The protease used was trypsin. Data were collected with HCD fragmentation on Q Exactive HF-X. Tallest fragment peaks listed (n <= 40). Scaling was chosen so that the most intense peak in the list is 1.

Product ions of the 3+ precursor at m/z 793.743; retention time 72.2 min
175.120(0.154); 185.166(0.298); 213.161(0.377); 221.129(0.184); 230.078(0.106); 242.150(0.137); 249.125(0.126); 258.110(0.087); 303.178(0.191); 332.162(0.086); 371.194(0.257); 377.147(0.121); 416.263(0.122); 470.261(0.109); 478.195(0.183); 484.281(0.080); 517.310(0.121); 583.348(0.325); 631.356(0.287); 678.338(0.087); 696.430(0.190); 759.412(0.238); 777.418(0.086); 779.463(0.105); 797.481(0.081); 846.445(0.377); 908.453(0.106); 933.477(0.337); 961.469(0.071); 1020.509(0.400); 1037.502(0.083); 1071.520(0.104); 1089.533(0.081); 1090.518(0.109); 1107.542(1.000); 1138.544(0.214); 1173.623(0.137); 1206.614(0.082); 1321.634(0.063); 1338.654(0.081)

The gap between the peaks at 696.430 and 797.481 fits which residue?
A gap of 101.051 fits threonine (T), residue mass 101.048.

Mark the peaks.
- y1, 175.120
- a2, 185.166
- b2, 213.161
- TF-CO internal, 221.129
- ND internal, 230.078
- IQ internal, 242.150
- TF internal, 249.125
- QE internal, 258.110
- y2, 303.178
- IQE internal, 371.194
- FND internal, 377.147
- y3, 416.263
- VIQE internal, 470.261
- TFND internal, 478.195
- IQEI internal, 484.281
- y4, 517.310
- b5, 583.348
- y5, 631.356
- b6, 696.430
- y6, 759.412
- b7-H2O, 779.463
- b7, 797.481
- y7, 846.445
- y8, 933.477
- y9, 1020.509
- y10-H2O, 1089.533
- y10-NH3, 1090.518
- y10, 1107.542
- b10, 1173.623
- y11, 1206.614
- y12, 1321.634

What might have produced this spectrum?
{"IVIQEITFNDVSSSSQNTLQR": "secure, 99%"}

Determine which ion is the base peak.
The peak at m/z 1107.542 comes from y10, that is, the last 10 residues (SSSSQNTLQR), charge 1+.

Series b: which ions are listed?
b2, b5, b6, b7 and b10.

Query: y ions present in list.
y1, y2, y3, y4, y5, y6, y7, y8, y9, y10, y11 and y12.

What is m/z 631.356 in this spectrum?
Ion y5 is the peak at m/z 631.356: the last 5 residues (NTLQR), charge 1+.